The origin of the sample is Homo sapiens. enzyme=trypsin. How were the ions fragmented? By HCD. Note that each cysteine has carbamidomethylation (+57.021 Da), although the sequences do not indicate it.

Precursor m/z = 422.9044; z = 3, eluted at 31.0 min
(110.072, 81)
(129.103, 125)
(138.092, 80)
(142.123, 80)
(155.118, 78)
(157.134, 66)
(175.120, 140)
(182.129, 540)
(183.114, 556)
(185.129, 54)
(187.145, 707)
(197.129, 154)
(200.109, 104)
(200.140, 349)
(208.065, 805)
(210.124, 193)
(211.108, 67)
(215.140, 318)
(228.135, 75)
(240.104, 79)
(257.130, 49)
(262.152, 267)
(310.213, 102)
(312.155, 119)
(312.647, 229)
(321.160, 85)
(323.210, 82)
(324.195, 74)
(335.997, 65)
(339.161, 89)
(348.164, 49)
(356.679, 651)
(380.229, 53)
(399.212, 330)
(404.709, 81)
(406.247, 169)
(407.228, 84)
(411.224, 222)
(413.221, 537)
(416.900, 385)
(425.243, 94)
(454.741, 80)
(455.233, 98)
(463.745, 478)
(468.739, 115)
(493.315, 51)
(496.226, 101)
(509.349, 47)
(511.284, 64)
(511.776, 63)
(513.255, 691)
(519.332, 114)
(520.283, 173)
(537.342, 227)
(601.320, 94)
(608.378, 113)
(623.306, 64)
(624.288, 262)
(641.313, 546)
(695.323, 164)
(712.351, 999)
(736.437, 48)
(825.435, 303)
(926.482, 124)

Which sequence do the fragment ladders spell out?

Precursor (3+) at m/z 422.9044: neutral mass 1265.691 Da.

y series from the C-terminal end, starting value H2O + H+ (19.018):
y1 175.120: +156.102 = R
y2 262.152: +87.032 = S
y3 399.212: +137.060 = H
y4 513.255: +114.043 = N
y5 641.313: +128.058 = Q
y6 712.351: +71.038 = A
y7 825.435: +113.084 = L/I
y8 926.482: +101.047 = T
Subtract the last y ion from the whole peptide (MH+): 340.22 = an unread stretch

Result: [340.22]TLAQNHSR, incomplete where a mass is shown. L = Leu or Ile.

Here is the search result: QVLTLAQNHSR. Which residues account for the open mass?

QVL weighs 340.211, for the gap of 340.22.
The peptide's calculated mass is 1265.684 Da.

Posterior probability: 99%
Fragment annotation:
712.35: y6
187.15: int(LT-CO)
513.26: y4
356.68: y6^2
641.31: y5
413.22: y7^2
463.75: y8^2
416.90: precursor-H2O^3
200.14: a2
399.21: y3
215.14: int(LT)
825.44: y7
262.15: y2
624.29: y5-NH3
312.65: y5-NH3^2
537.34: b5-H2O
210.12: b2-H2O
520.28: y9^2
695.32: y6-NH3
197.13: int(LT-H2O)
175.12: y1
926.48: y8
312.16: y5-H2O^2
608.38: b6-H2O
200.11: y3^2
496.23: y4-NH3
455.23: y8-NH3^2
425.24: b4-NH3
321.16: y5^2
323.21: b3-H2O
404.71: y7-NH3^2
110.07: H immonium
454.74: y8-H2O^2
228.14: b2
324.20: b3-NH3
211.11: b2-NH3
157.13: int(LA-CO)
511.28: y9-H2O^2
623.31: y5-H2O
511.78: y9-NH3^2
185.13: int(LA)
257.13: y4^2
348.16: y6-NH3^2
736.44: b7-H2O